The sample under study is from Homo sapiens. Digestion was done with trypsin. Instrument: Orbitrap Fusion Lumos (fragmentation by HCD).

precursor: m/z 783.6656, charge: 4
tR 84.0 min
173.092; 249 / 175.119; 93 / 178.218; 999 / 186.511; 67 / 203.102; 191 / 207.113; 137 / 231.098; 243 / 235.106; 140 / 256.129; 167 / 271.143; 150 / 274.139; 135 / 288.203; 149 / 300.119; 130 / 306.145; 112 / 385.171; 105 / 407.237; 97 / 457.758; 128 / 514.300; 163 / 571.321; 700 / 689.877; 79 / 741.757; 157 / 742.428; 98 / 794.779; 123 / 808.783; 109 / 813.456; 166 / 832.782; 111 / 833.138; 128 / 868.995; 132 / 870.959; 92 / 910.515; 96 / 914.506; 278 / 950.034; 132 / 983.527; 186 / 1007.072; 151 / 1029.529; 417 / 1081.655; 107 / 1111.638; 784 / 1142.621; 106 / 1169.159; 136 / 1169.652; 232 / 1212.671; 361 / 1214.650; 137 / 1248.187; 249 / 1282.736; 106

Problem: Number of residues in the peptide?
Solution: It contains 28 residues.

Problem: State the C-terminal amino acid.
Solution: R (arginine).

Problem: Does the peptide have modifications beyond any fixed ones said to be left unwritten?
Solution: Yes, the peptide has a diglycine remnant of ubiquitin on K23.

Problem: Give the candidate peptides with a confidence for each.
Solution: TATESFASDPILYRPVAVALDTK[GG]GPEIR - almost certain, 99%

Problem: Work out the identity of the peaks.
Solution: 1111.638 is y19++, 571.321 is y5, 1029.529 is y8, 1212.671 is y21++, 914.506 is y7, 173.092 is b2, 1248.187 is y22++, 231.098 is int. TE, 1169.652 is y20++ 13C, 203.102 is int. TE-CO, 256.129 is b3-H2O, 813.456 is y6, 514.300 is y4, 288.203 is y2, 235.106 is int. SF, 207.113 is int. SF-CO, 1169.159 is y20++, 274.139 is b3, 950.034 is y16++, 300.119 is int. SDP, 457.758 is y7++, 306.145 is int. SFA, 808.783 is y21+++, 1142.621 is y9, 385.171 is b4-H2O, 407.237 is y6++, 175.119 is y1

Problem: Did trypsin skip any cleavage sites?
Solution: Missed sites: 0.

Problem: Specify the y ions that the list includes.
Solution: y1, y2, y4, y5, y6, y7, y8, y9, y16, y19, y20, y21 and y22.

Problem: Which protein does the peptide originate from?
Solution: Pyruvate kinase PKM (PKM, P14618), residues 93 to 120.